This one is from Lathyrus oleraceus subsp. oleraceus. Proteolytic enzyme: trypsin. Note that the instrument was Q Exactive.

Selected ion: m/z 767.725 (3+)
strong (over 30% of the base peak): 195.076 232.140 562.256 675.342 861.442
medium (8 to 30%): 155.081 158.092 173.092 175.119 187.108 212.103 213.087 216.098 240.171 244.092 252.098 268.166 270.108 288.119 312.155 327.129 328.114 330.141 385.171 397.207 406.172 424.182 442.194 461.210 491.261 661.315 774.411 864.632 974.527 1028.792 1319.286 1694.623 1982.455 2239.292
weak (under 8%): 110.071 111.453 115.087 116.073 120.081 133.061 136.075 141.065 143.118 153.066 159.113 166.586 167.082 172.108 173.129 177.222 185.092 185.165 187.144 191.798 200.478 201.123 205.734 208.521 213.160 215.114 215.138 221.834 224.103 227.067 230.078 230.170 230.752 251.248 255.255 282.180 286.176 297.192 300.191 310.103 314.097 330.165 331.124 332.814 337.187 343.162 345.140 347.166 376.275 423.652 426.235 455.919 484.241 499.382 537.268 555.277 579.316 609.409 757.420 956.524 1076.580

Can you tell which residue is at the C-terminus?
The residue is arginine (R).

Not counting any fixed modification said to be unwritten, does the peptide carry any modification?
Yes, specifically acetylation on the N-terminus.

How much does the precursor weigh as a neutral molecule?
(m/z − 1.00728) × 3 = 2300.153 Da.

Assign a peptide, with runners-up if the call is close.
(+42.01)-STGPGLESLVDQTISVITNDGR
Posterior probability: 99%

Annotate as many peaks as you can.
* 175.119 = y1
* 232.140 = y2
* 347.166 = y3
* 461.210 = y4
* 562.256 = y5
* 675.342 = y6
* 774.411 = y7
* 861.442 = y8
* 974.527 = y9
* 288.119 = b3
* 385.171 = b4
* 442.194 = b5
* 555.277 = b6
* 158.092 = y1-NH3
* 215.114 = y2-NH3
* 330.141 = y3-NH3
* 956.524 = y9-H2O
* 213.087 = b2-H2O
* 270.108 = b3-H2O
* 424.182 = b5-H2O
* 537.268 = b6-H2O
* 155.081 = GP internal
* 159.113 = SV-CO internal
* 173.129 = SL-CO internal
* 185.165 = LV-CO internal
* 187.108 = SV internal
* 187.144 = TI-CO internal
* 201.123 = SL internal
* 212.103 = GPG internal
* 213.160 = LV internal
* 215.138 = TI internal
* 216.098 = TN internal
* 230.078 = ND internal
* 244.092 = DQ internal
* 268.166 = PGL internal
* 282.180 = SLV-H2O internal
* 300.191 = SLV internal
* 312.155 = LES-H2O internal
* 327.129 = DQT-H2O internal
* 330.165 = LES internal
* 331.124 = TND internal
* 343.162 = VDQ internal
* 345.140 = DQT internal
* 397.207 = PGLE internal
* 484.241 = PGLES internal

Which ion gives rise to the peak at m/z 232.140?
m/z: 232.140 | Ion: y2 | Description: the last 2 residues (GR), charge 1+

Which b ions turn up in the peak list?
b3, b4, b5 and b6.